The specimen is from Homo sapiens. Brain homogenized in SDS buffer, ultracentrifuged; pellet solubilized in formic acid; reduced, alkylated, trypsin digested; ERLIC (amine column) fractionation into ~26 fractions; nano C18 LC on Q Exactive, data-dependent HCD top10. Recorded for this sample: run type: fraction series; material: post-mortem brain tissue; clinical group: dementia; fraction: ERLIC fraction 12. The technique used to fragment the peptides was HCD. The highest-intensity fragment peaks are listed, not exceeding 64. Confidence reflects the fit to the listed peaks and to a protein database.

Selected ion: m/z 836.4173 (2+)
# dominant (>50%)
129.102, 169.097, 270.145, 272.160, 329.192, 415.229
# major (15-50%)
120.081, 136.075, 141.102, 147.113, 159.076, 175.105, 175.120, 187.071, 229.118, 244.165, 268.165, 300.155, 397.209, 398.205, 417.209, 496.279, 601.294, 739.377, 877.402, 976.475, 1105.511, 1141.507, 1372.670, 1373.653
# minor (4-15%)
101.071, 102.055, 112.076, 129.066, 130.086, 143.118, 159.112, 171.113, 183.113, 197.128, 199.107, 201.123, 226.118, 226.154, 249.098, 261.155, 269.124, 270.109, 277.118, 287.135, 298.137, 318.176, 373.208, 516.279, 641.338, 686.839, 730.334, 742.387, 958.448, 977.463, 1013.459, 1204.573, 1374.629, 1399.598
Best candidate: DAIPAVEVFEGEPGNK
Chance of being right: 99%
Formula: C74H114N18O26
Matched intensity: 62%
Source protein: Peroxiredoxin-5, mitochondrial (PRDX5, P30044)
Location: 60-75
Organism: Homo sapiens
Neutral mass: 1670.820 Da
Assigned peaks: y1 at 147.113, y2 at 261.155, y3 at 318.176, y4 at 415.229, y6 at 601.294, y7 at 730.334, y8 at 877.402, y9 at 976.475, y10 at 1105.511, y11 at 1204.573, y13 at 1372.670, y13++ at 686.839, b2 at 187.071, b3 at 300.155, b4 at 397.209, y1-H2O at 129.102, y1-NH3 at 130.086, y4-NH3 at 398.205, a2 at 159.076, a3 at 272.160, internal PA-CO at 141.102, internal AV-CO at 143.118, internal PA at 169.097, internal AV at 171.113, internal VE-CO at 201.123, internal VE at 229.118, internal PAV at 268.165, internal PGN at 269.124, internal FE at 277.118, internal PAVEV at 496.279, imm(E) at 102.055, imm(F) at 120.081